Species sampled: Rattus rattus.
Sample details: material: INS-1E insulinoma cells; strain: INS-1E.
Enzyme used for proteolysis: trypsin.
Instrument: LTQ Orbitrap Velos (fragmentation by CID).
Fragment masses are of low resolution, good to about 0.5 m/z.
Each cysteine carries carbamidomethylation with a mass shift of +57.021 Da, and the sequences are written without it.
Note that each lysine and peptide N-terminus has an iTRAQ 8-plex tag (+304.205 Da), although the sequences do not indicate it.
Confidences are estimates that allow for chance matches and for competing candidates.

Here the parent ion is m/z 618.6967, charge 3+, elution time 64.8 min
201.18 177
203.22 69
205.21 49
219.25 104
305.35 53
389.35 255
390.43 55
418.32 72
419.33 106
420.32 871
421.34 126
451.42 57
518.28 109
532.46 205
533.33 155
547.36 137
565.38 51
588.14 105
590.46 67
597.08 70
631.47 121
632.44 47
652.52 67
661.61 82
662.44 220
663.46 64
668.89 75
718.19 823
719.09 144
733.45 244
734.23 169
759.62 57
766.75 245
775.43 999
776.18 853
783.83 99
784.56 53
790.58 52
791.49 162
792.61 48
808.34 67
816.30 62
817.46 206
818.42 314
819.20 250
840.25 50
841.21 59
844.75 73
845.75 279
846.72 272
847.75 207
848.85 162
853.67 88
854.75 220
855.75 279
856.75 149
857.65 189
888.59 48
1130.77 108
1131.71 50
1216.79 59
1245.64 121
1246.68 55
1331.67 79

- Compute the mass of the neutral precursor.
  Neutral mass: 1853.068 Da; formula: (m/z − 1.00728) × 3.

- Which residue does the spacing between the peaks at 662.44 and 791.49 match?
  Difference 129.05, in line with glutamate (E) (residue mass 129.04).

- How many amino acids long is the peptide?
  Length: 10 residues.

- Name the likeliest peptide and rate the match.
  DLEEKLETLR
Confidence in the match: firm, 99%
Other candidates: none

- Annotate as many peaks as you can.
  y3 (389.35), y3+i (390.43), b1 (420.32), b1+i (421.34), y4 (518.28), y6²⁺ (532.46), y7-H2O²⁺ (588.14), y7²⁺ (597.08), y5 (631.47), y5+i (632.44), y8-H2O²⁺ (652.52), y8²⁺ (661.61), b3 (662.44), b3+i (663.46), b6²⁺ (668.89), y9²⁺ (718.19), b7²⁺ (733.45), b8-H2O²⁺ or b8-NH3²⁺ (775.43), b8²⁺ (783.83), b4 (791.49), b4+i (792.61)

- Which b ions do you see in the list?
  b1, b3, b4, b6, b7 and b8.